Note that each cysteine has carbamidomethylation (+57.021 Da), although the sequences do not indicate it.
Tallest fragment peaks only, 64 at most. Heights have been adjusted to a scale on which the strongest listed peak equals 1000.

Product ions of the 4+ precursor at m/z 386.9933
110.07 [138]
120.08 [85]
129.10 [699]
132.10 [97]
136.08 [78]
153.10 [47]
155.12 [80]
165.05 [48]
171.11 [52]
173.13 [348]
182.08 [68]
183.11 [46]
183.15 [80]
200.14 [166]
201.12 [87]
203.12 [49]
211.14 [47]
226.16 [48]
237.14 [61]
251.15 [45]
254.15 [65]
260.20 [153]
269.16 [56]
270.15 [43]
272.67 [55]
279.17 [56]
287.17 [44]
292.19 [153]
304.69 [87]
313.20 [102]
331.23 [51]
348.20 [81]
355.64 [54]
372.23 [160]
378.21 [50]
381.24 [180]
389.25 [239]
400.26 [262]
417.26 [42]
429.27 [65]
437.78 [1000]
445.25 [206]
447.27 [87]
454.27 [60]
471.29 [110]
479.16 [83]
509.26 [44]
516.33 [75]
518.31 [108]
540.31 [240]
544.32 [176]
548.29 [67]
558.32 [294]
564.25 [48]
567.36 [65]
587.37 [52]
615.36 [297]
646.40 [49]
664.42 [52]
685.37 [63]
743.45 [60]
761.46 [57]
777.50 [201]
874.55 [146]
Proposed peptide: KASLASLPPLHVAKL (99%)
Modified residues: none | Calculated monoisotopic mass: 1543.9450 Da | Bonds covered: 11 of 14 | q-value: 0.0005 | Observed mass: 1543.944 Da | Specificity: one end was not made by the enzyme
Fragment annotation:
110.07 [138] [imm(H)]
120.08 [85] [?]
129.10 [699] [?]
132.10 [97] [y1]
136.08 [78] [?]
153.10 [47] [?]
155.12 [80] [?]
165.05 [48] [?]
171.11 [52] [internal VA]
173.13 [348] [internal SL-28]
182.08 [68] [?]
183.11 [46] [b2-17]
183.15 [80] [internal LP-28]
200.14 [166] [b2]
201.12 [87] [internal SL]
203.12 [49] [?]
211.14 [47] [internal LP]
226.16 [48] [?]
237.14 [61] [internal HV]
251.15 [45] [internal LH]
254.15 [65] [?]
260.20 [153] [y2]
269.16 [56] [b3-18]
270.15 [43] [b3-17]
272.67 [55] [?]
279.17 [56] [?]
287.17 [44] [b3]
292.19 [153] [y8^3+]
304.69 [87] [?]
313.20 [102] [?]
331.23 [51] [y3]
348.20 [81] [internal PLH]
355.64 [54] [?]
372.23 [160] [?]
378.21 [50] [?]
381.24 [180] [?]
389.25 [239] [y7^2+]
400.26 [262] [b4]
417.26 [42] [?]
429.27 [65] [y8-17^2+]
437.78 [1000] [y8^2+]
445.25 [206] [internal PPLH]
447.27 [87] [internal PLHV]
454.27 [60] [b5-17]
471.29 [110] [b5]
479.16 [83] [?]
509.26 [44] [?]
516.33 [75] [?]
518.31 [108] [internal PLHVA]
540.31 [240] [b6-18]
544.32 [176] [internal PPLHV]
548.29 [67] [?]
558.32 [294] [b6]
564.25 [48] [?]
567.36 [65] [y5]
587.37 [52] [?]
615.36 [297] [internal PPLHVA]
646.40 [49] [internal PLHVAK]
664.42 [52] [?]
685.37 [63] [?]
743.45 [60] [?]
761.46 [57] [?]
777.50 [201] [y7]
874.55 [146] [y8]

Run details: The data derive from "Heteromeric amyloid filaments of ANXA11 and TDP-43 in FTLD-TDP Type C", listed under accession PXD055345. The analysed material came from Homo sapiens. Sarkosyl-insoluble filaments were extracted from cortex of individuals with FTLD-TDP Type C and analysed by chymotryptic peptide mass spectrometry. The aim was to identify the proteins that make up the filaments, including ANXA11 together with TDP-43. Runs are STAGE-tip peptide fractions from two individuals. Sample details: material: prefrontal cortex, sarkosyl-insoluble filament extract; clinical group: FTLD-TDP type C; extract: sarkosyl-insoluble, chymotrypsin digest; fraction: 3. Protein cleavage by chymotrypsin. These are HCD spectra acquired on Q Exactive Plus.